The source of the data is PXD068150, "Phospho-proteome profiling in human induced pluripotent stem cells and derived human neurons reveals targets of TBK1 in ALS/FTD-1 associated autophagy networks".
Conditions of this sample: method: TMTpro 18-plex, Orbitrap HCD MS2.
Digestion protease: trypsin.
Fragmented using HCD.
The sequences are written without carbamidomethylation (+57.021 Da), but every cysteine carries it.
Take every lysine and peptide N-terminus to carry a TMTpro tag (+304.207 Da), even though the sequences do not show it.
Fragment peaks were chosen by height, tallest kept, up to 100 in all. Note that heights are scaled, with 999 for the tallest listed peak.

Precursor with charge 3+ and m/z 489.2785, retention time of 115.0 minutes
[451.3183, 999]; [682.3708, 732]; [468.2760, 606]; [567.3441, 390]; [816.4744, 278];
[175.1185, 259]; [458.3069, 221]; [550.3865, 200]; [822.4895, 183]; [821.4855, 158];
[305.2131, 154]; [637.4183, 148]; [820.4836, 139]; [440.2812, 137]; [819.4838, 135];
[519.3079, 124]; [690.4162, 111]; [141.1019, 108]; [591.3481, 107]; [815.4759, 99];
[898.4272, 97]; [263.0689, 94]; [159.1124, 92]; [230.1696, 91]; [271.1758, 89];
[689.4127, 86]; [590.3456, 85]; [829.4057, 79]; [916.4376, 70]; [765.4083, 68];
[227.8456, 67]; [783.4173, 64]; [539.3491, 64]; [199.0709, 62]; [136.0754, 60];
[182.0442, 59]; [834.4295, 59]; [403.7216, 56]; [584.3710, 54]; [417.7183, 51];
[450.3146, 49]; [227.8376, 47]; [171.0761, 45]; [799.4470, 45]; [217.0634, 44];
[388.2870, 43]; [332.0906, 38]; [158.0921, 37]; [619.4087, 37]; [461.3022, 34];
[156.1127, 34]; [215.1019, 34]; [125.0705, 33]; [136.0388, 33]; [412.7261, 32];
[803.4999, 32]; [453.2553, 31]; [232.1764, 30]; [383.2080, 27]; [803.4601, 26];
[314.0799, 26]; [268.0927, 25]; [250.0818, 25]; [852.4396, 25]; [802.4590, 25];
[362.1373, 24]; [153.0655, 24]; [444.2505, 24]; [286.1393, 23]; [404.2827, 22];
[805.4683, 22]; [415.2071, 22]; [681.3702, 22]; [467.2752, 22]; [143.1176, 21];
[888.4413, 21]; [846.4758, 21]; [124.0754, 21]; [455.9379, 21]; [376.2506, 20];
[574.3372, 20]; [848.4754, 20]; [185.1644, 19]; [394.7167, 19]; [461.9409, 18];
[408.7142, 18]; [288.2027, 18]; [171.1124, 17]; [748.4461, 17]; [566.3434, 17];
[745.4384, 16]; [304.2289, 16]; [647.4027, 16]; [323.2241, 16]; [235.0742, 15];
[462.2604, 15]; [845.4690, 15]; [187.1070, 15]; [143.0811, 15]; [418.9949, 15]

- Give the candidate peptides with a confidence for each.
  1. YVDM[Oxidation]SVK | 99%

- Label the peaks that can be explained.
  immonium Y (136.08); internal SV-28 (159.11); internal SV (187.11); internal VD (215.10); internal M[Oxidation]S-18 (217.06); internal M[Oxidation]S (235.07); internal DM[Oxidation] (263.07); cleaved tag (305.21); internal VDM[Oxidation] (362.14); a1 (440.28); y1 (451.32); b1 (468.28); a2 (539.35); y2 (550.39); b2 (567.34); y3-18 (619.41); y3 (637.42); b3 (682.37); b4-64 (765.41); b4 (829.41); b5-64 (852.44); a5 (888.44); b5-18 (898.43); b5 (916.44)

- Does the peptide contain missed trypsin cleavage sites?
  No missed cleavages.